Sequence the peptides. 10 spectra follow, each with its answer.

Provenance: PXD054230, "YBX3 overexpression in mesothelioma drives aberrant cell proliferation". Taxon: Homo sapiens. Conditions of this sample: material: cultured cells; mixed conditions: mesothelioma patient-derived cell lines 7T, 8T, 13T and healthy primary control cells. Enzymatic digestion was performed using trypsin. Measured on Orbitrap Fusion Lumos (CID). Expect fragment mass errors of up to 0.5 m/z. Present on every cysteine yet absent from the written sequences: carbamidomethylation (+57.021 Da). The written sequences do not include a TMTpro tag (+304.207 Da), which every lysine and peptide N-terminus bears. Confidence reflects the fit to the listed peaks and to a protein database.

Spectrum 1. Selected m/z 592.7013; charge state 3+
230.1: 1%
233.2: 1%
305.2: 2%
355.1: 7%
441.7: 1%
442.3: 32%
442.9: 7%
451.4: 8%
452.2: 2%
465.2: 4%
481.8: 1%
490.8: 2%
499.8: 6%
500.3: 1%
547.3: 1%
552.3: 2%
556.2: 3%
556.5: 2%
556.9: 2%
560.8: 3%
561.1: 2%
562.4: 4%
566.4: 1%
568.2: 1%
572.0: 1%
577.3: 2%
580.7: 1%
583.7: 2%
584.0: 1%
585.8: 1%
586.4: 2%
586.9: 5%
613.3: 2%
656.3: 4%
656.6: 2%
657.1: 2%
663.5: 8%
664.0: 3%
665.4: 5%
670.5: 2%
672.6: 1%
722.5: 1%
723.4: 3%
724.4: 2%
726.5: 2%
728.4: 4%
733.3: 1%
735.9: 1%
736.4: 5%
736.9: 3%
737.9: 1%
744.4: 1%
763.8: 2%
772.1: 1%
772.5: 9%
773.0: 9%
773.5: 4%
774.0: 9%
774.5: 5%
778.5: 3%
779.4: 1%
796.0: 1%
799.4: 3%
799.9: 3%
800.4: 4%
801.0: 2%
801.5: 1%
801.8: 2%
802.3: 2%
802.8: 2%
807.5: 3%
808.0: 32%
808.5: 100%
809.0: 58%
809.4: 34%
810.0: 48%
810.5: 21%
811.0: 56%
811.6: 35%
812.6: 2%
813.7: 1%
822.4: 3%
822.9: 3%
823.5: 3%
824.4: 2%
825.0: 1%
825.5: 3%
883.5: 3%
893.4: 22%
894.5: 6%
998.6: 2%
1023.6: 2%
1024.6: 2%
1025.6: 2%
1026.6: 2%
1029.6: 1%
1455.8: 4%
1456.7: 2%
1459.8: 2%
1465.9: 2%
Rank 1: CSLIDKK
Estimated confidence: high, 90%
Precursor mass error: +1.3 ppm
Assigned peaks: y1 = 451.4 | y2 = 883.5 | y2++ = 442.3 | y3 = 998.6 | y3++ = 499.8 | b1 = 465.2 | b3 = 665.4 | b4 = 778.5 | b5 = 893.4 | b6++ = 663.5 | p-H2O+++ = 586.9 | y1 13C = 452.2 | b4 13C = 779.4 | b5 13C = 894.5

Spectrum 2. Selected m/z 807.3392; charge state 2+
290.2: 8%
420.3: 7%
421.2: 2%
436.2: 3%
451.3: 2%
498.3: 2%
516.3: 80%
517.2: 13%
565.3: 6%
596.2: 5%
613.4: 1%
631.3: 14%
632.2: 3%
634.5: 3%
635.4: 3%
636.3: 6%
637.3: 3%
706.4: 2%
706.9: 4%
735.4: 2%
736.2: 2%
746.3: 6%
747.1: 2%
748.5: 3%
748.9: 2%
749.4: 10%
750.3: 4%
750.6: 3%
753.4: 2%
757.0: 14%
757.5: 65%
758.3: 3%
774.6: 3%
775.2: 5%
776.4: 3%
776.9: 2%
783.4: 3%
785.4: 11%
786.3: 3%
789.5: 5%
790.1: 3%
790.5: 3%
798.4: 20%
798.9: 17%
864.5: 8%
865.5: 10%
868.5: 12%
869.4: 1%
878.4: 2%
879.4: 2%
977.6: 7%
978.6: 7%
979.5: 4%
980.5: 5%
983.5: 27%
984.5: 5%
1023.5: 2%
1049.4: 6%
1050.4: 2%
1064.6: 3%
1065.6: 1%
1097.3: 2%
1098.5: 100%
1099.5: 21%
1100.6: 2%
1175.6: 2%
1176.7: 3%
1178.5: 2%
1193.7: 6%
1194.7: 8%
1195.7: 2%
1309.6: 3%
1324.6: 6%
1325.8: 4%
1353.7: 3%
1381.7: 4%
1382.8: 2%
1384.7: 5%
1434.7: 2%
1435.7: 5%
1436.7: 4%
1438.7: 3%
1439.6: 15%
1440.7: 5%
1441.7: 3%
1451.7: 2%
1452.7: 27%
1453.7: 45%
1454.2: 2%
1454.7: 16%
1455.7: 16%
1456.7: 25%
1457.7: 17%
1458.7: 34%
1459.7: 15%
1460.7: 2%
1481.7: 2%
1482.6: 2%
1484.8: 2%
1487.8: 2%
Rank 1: MEGMDDDPEDR
Estimated confidence: very high, 99%
Precursor mass error: -1.9 ppm
Assigned peaks: y2 = 290.2 | y4 = 516.3 | y5 = 631.3 | y6 = 746.3 | y9 = 1049.4 | b1 = 436.2 | b2 = 565.3 | b4 = 753.4 | b5 = 868.5 | b6 = 983.5 | b7 = 1098.5 | b9 = 1324.6 | b10 = 1439.6 | b4-H2O = 735.4 | p-H2O++ = 798.4 | y4 13C = 517.2 | y5 13C = 632.2 | b5 13C = 869.4 | b6 13C = 984.5 | y9 13C = 1050.4 | b7 13C = 1099.5 | b9 13C = 1325.8 | b10 13C = 1440.7

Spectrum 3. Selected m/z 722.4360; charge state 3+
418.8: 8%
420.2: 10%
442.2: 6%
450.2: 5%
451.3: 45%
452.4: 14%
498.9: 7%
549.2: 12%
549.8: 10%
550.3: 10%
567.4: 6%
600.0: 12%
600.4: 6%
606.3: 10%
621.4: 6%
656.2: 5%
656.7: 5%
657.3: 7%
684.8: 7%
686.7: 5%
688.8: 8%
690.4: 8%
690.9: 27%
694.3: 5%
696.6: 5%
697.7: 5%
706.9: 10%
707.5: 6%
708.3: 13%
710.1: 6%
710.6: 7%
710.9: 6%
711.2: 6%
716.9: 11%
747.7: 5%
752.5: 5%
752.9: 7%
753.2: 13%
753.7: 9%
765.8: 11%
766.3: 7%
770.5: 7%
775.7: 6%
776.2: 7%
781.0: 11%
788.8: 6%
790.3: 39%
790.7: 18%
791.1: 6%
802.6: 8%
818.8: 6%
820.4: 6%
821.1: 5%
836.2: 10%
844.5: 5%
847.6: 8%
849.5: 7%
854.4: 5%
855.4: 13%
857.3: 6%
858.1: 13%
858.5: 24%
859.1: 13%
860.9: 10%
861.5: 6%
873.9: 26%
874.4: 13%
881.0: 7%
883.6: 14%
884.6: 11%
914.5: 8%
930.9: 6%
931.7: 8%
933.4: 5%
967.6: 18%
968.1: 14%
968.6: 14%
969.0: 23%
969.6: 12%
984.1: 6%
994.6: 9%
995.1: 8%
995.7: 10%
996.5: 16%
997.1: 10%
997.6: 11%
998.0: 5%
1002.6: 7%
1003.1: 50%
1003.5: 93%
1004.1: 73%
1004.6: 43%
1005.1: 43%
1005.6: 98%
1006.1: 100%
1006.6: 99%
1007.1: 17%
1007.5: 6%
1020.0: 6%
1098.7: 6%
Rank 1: DGEFTLTTLKK
Estimated confidence: high, 90%
Precursor mass error: -2.9 ppm
Assigned peaks: y1 = 451.3 | y2 = 883.6 | y3 = 996.5 | y5++ = 600.0 | y7++ = 706.9 | y10++ = 873.9 | b1 = 420.2 | b3 = 606.3 | b4 = 753.2 | b5 = 854.4 | b6 = 967.6 | b10++ = 858.1 | y1 13C = 452.4

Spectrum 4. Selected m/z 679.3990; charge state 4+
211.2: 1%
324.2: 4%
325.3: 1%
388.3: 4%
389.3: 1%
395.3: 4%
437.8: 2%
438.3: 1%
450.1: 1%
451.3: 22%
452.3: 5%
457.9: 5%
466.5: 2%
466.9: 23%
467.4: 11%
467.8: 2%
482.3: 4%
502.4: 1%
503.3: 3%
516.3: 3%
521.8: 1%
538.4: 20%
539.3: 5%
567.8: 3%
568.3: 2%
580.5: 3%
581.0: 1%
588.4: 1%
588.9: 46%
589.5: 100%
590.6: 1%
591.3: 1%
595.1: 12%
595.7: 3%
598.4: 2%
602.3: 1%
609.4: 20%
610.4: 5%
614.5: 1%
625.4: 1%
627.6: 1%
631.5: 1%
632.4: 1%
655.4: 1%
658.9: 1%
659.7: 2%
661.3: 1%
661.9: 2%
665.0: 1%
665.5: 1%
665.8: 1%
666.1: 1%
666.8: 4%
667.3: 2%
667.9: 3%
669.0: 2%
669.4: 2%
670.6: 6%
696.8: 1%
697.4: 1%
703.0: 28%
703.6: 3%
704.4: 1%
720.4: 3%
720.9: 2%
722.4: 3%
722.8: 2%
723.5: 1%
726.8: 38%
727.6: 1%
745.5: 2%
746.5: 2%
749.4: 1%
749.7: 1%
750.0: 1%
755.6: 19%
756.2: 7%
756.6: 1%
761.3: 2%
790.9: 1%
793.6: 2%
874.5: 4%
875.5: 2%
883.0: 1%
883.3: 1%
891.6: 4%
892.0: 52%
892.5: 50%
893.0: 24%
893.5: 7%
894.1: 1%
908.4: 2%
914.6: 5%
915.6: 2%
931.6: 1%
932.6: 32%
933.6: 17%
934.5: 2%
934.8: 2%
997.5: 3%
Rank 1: DIVIEMEDTKPLLASK
Estimated confidence: very high, 99%
Precursor mass error: -3.3 ppm
Assigned peaks: y1 = 451.3 | y2 = 538.4 | y3 = 609.4 | y6 = 932.6 | y6++ = 466.9 | b5 = 874.5 | b10++ = 892.0 | y6-H2O = 914.6 | y1 13C = 452.3 | y2 13C = 539.3 | y3 13C = 610.4 | b5 13C = 875.5 | y6 13C = 933.6

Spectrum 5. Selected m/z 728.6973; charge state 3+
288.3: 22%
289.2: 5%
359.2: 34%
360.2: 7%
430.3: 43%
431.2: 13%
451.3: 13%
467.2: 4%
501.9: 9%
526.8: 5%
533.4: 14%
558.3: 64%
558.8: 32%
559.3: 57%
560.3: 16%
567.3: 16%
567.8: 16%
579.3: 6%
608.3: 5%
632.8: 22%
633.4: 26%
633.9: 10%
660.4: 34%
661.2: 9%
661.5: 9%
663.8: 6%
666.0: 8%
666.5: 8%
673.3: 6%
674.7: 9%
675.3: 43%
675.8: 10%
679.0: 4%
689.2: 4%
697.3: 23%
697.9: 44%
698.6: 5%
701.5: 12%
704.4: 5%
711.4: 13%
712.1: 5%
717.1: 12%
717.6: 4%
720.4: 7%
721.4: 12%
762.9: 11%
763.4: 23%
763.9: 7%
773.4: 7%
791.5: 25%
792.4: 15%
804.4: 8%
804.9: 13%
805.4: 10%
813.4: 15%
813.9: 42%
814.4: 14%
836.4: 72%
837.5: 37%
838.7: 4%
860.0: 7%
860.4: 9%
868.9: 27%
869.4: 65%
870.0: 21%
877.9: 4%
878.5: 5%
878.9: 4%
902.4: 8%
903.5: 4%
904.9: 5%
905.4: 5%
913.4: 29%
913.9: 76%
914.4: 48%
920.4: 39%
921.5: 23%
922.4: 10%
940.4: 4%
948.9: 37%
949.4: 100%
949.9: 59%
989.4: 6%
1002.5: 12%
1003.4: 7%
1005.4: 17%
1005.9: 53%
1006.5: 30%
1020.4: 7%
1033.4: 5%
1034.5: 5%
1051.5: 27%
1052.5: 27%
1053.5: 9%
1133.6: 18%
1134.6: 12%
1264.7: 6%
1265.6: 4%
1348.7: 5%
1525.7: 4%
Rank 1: DSTLDPSLMEMTEAALR
Estimated confidence: very high, 99%
Precursor mass error: -3.4 ppm
Assigned peaks: y2 = 288.3 | y3 = 359.2 | y4 = 430.3 | y5 = 559.3 | y6 = 660.4 | y7 = 791.5 | y8 = 920.4 | y9 = 1051.5 | y12 = 1348.7 | y12++ = 674.7 | b3 = 608.3 | b4 = 721.4 | b5 = 836.4 | b7 = 1020.4 | b8 = 1133.6 | b8++ = 567.3 | b9 = 1264.7 | b9++ = 632.8 | b10++ = 697.3 | b11++ = 762.9 | b12++ = 813.9 | b13++ = 877.9 | b14++ = 913.9 | b15++ = 949.4 | b16++ = 1005.9 | y7-H2O = 773.4 | y8-H2O = 902.4 | y9-H2O = 1033.4 | y12-H2O++ = 666.0 | b7-H2O = 1002.5 | b8-H2O++ = 558.3 | b12-H2O++ = 804.4 | b13-H2O++ = 868.9 | y3 13C = 360.2 | y4 13C = 431.2 | y5 13C = 560.3 | y6 13C = 661.2 | y7 13C = 792.4 | b5 13C = 837.5 | y8 13C = 921.5 | b7-H2O 13C = 1003.4 | b8 13C = 1134.6 | b9 13C = 1265.6

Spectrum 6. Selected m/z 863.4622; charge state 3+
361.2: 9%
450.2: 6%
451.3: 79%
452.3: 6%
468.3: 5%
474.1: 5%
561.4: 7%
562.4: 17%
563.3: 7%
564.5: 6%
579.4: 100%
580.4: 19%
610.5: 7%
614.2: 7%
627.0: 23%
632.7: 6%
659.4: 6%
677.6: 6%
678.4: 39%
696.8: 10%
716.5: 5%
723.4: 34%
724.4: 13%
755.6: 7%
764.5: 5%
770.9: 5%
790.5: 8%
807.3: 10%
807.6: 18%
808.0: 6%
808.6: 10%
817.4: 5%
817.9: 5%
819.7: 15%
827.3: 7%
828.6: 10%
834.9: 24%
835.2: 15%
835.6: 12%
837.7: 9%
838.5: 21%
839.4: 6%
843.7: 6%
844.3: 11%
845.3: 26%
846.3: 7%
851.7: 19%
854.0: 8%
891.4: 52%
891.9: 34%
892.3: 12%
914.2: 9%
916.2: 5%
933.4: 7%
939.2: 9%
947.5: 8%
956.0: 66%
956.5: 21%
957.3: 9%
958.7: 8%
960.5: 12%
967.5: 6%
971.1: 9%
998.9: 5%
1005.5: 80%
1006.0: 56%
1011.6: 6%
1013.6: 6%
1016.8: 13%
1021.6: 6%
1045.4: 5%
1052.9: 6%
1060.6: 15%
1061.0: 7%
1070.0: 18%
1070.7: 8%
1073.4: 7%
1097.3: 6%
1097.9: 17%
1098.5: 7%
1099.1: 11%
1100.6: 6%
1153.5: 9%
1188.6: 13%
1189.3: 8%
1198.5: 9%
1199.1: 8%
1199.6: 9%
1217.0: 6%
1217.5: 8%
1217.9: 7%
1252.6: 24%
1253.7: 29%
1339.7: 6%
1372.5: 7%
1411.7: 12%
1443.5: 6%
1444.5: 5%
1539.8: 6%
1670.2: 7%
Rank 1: YAAIDPSMVSAEELEVQK
Estimated confidence: very high, 99%
Precursor mass error: -2.0 ppm
Assigned peaks: y1 = 451.3 | y2 = 579.4 | y3 = 678.4 | y4 = 807.6 | y14++ = 933.4 | b1 = 468.3 | b3 = 610.5 | b4 = 723.4 | b5 = 838.5 | b8 = 1153.5 | b9 = 1252.6 | b9++ = 627.0 | b10 = 1339.7 | b12 = 1539.8 | b13++ = 834.9 | b14++ = 891.4 | b15++ = 956.0 | b16++ = 1005.5 | b17++ = 1070.0 | y2-H2O = 561.4 | y2-NH3 = 562.4 | y4-NH3 = 790.5 | b11-H2O++ = 696.8 | b17-H2O++ = 1060.6 | y1 13C = 452.3 | y2-NH3 13C = 563.3 | y2 13C = 580.4 | b4 13C = 724.4 | b5 13C = 839.4

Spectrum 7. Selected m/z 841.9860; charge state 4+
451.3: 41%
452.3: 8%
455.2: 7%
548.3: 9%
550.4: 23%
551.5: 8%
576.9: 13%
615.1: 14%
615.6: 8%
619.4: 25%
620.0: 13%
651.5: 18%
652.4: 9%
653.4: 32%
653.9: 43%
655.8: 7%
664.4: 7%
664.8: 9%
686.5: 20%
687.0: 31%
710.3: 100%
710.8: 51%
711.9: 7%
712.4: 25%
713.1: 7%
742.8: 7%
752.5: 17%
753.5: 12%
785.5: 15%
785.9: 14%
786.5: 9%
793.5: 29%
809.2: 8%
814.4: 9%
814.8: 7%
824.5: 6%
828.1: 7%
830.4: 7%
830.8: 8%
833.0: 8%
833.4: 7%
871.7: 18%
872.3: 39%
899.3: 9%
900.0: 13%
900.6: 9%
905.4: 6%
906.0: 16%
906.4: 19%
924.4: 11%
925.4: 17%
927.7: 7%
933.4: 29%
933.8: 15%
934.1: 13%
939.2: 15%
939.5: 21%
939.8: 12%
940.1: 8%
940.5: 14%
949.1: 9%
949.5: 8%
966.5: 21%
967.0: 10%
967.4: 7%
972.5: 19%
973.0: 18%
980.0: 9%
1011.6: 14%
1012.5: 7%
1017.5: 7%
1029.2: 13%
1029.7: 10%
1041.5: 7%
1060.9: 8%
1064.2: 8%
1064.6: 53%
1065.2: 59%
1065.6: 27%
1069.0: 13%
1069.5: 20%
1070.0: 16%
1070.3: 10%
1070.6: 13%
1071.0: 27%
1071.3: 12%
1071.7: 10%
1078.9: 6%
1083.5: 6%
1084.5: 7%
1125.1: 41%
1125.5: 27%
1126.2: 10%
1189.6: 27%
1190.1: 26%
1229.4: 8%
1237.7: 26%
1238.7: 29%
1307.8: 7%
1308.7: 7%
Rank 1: KTASVLSKDDVAPESGDTTVK
Estimated confidence: very high, 99%
Precursor mass error: -2.8 ppm
Assigned peaks: y1 = 451.3 | y2 = 550.4 | y3 = 651.5 | y4 = 752.5 | y6 = 924.4 | y7 = 1011.6 | y9 = 1237.7 | b5++ = 548.3 | b10+++ = 653.4 | b11++ = 1029.2 | b12++ = 1064.6 | b12+++ = 710.3 | b17+++ = 872.3 | y1 13C = 452.3 | y2 13C = 551.5 | y3 13C = 652.4 | y7 13C = 1012.5

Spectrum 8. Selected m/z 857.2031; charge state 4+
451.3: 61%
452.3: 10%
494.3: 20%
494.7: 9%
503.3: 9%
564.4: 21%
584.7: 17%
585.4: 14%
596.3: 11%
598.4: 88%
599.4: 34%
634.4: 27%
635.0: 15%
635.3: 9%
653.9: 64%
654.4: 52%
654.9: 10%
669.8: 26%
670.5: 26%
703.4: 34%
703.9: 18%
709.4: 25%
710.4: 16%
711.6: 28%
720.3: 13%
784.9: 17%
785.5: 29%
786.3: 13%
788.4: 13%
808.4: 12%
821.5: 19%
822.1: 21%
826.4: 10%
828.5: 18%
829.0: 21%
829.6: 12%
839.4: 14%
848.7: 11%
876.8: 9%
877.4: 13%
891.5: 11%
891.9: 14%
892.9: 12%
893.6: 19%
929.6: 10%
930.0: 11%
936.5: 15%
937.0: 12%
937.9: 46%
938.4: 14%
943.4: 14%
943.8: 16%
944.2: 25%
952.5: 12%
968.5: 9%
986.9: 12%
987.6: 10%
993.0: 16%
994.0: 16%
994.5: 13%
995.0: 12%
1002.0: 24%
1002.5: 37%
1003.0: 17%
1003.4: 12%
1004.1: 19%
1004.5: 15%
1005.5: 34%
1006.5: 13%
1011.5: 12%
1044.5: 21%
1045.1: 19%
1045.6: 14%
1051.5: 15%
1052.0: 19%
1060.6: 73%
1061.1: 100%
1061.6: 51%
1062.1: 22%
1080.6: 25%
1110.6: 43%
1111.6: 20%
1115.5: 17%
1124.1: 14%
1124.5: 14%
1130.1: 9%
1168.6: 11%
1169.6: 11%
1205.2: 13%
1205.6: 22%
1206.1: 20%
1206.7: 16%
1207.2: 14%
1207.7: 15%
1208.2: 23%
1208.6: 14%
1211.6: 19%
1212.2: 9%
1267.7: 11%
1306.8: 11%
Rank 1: SLDAQSVYVATDSESYVPELQQLFK
Estimated confidence: very high, 99%
Precursor mass error: -1.9 ppm
Assigned peaks: y1 = 451.3 | y2 = 598.4 | y3 = 711.6 | y8 = 1306.8 | y8++ = 653.9 | y9++ = 703.4 | y13++ = 936.5 | y15++ = 1044.5 | b7 = 1005.5 | b8 = 1168.6 | b9 = 1267.7 | b15++ = 929.6 | b17++ = 1060.6 | b13++ or y4-H2O = 821.5 | y1 13C = 452.3 | y2 13C = 599.4 | b7 13C = 1006.5

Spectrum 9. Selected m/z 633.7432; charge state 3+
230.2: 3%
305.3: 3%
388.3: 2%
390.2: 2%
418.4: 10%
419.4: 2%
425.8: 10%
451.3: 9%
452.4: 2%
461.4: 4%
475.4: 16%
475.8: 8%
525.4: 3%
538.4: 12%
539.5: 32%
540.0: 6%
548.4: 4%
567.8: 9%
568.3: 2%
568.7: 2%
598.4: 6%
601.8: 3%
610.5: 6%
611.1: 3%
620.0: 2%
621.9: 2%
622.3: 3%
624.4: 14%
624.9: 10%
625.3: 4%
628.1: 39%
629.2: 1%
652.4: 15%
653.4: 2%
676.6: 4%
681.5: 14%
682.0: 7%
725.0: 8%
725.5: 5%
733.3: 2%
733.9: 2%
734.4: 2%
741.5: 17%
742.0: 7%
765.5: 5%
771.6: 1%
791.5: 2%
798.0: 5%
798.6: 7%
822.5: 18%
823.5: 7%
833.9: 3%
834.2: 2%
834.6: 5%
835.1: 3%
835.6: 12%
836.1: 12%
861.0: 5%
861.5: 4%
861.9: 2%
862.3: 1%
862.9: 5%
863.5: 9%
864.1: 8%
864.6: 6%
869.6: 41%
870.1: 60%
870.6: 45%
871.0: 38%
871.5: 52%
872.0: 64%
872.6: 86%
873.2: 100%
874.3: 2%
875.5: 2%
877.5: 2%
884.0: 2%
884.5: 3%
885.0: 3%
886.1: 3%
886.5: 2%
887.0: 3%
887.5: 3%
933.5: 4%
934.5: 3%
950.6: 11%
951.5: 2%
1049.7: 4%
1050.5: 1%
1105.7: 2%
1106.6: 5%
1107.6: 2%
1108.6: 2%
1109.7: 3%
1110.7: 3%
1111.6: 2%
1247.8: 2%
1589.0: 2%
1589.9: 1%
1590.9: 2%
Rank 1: IKVQGLNSK
Estimated confidence: very high, 99%
Precursor mass error: -3.0 ppm
Assigned peaks: y1 = 451.3 | y2 = 538.4 | y3 = 652.4 | y4 = 765.5 | y5 = 822.5 | y6 = 950.6 | y6++ = 475.8 | y7 = 1049.7 | y7++ = 525.4 | y8++ = 741.5 | b1 = 418.4 | b2++ = 425.8 | b3++ = 475.4 | b4++ = 539.5 | b5++ = 567.8 | b6 = 1247.8 | b6++ = 624.4 | b7++ = 681.5 | b8++ = 725.0 | p-H2O+++ = 628.1 | b1 13C = 419.4 | y1 13C = 452.4 | y3 13C = 653.4 | y5 13C = 823.5 | y6 13C = 951.5 | y7 13C = 1050.5

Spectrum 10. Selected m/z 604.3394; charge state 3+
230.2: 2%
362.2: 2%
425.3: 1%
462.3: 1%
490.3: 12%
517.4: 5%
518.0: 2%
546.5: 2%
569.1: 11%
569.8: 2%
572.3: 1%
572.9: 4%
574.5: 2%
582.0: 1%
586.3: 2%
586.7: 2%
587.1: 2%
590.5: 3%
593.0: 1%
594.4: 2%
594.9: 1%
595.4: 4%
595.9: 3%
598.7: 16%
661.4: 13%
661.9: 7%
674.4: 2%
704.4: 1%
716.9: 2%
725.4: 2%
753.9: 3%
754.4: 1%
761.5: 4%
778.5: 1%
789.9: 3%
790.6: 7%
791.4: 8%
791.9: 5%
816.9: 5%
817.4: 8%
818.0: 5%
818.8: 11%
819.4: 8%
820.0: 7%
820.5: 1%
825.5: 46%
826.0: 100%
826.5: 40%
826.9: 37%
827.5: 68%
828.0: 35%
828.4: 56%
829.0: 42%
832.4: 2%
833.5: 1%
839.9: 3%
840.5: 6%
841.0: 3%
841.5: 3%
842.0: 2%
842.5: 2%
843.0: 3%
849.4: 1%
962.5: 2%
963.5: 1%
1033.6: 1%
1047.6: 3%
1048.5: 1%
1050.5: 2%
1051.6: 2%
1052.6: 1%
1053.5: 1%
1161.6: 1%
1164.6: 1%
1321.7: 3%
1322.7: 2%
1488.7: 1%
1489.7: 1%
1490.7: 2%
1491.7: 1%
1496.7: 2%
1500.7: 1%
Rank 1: GQPSSSNAGNKR
Estimated confidence: high, 90%
Precursor mass error: +1.2 ppm
Assigned peaks: y7 = 1050.5 | y10 = 1321.7 | y10++ = 661.4 | b2 = 490.3 | b11++ = 818.8 | y2-NH3 = 590.5 | y8++ or b3-H2O = 569.1 | p-H2O+++ = 598.7 | y10 13C = 1322.7